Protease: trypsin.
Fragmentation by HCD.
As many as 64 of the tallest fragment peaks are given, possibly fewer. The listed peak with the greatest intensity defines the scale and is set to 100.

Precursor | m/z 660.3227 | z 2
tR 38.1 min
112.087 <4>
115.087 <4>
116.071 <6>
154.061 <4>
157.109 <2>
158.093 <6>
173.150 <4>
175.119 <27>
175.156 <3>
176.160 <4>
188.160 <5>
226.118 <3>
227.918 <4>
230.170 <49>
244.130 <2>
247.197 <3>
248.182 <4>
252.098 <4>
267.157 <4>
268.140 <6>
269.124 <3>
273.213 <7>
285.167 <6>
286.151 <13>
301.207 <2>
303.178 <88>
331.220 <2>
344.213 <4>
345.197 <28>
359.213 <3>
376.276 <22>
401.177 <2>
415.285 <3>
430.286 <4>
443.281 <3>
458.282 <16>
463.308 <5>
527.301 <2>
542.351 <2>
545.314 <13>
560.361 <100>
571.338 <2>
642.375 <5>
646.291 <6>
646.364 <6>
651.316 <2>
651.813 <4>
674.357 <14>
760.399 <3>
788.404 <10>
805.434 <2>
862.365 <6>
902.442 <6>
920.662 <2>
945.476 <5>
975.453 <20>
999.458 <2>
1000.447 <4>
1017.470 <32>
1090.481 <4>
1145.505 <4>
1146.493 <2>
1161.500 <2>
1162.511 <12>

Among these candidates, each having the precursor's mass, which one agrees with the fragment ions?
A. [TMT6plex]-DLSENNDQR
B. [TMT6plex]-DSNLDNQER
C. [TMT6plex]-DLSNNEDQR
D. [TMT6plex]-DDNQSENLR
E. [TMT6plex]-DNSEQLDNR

Option: A; peptide: [TMT6plex]-DLSENNDQR. Matching b and y ions: 12 for A, 4 for B, 10 for C, 4 for D and 4 for E.

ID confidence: 99%
Annotated peaks: 175.119 (y1 +R); 303.178 (y2 +Q); 646.291 (y5 +NND); 862.365 (y7 +SE); 975.453 (y8 +L); 345.197 (b1 +[TMT6plex]-D); 458.282 (b2 +L); 545.314 (b3 +S); 674.357 (b4 +E); 788.404 (b5 +N); 902.442 (b6 +N); 1017.470 (b7 +D); 157.109 (y1-H2O); 158.093 (y1-NH3); 285.167 (y2-H2O); 286.151 (y2-NH3); 401.177 (y3-NH3); 527.301 (b3-H2O); 999.458 (b7-H2O); 1000.447 (b7-NH3); 430.286 (a2); 646.364 (a4); 651.316 (p-H2O 2+); 651.813 (p-NH3 2+); 112.087 (immonium R-NH3); 230.170 (tag ion)